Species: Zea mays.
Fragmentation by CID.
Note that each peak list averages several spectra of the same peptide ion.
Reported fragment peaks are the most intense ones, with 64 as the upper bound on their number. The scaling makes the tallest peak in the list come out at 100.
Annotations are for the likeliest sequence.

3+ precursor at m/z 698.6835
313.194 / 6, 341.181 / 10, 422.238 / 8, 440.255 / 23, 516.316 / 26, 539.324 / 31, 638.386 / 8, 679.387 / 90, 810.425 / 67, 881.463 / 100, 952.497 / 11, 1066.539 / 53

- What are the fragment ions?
  y4 = 516.32, y5 = 679.39, y6 = 810.43, y8 = 952.50, y10 = 1066.54, b4 = 341.18, b5 = 440.26, b6 = 539.32, b7 = 638.39, b10 = 881.46, b5-H2O = 422.24, a4 = 313.19

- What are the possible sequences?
  #1 VSGPVVVADGM[+15.9949]GGAAMYELVR: confident, 99%